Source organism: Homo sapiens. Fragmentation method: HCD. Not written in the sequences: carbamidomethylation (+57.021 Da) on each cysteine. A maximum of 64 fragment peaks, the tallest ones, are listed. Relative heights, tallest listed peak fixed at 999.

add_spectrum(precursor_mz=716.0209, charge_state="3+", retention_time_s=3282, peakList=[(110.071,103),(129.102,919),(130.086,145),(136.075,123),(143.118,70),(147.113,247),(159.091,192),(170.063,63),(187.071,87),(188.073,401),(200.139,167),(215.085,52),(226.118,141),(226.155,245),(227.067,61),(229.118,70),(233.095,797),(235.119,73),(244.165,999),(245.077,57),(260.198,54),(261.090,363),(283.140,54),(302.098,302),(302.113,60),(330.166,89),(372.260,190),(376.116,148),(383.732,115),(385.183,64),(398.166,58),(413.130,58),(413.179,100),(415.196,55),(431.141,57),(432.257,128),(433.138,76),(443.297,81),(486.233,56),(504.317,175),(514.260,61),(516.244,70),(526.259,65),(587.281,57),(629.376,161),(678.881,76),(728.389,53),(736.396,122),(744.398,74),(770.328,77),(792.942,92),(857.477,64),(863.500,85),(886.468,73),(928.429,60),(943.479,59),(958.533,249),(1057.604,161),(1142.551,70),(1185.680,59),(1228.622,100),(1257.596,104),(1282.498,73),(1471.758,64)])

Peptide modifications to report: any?
No, none to report.

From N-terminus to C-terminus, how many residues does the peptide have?
Residues: 19.

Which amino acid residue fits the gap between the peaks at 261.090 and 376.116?
Gap 115.026: aspartate (D), residue mass 115.027.

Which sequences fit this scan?
MEDGEIDGNKVTLDWAKPK [99%]

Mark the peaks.
y1 +K = 147.113; y2 +P = 244.165; y3 +K = 372.260; y4 +A = 443.297; y5 +W = 629.376; y6 +D = 744.398; y8 +TL = 958.533; y9 +V = 1057.604; y12++ +GNK = 678.881; y13++ +D = 736.396; y14++ +I = 792.942; y17++ +DGE = 943.479; b2 +ME = 261.090; b3 +D = 376.116; b4 +G = 433.138; y1-H2O = 129.102; y1-NH3 = 130.086; y2-H2O = 226.155; a2 = 233.095; int GE = 187.071; int AK = 200.139; int ED-H2O = 227.067; int ID = 229.118; int ED = 245.077; int EDG = 302.098; int DW = 302.113; int TLD = 330.166; int LDW = 415.196; int EDGE = 431.141; int LDWA = 486.233; int TLDW = 516.244; Imm-W = 159.091
Likely interfering peptide: STSHLDEFYSDPHAVAGALK (3+, m/z 715.68): y2 = 260.198; b4 = 413.179; b5 = 526.259; b7 = 770.328; y12 = 1228.622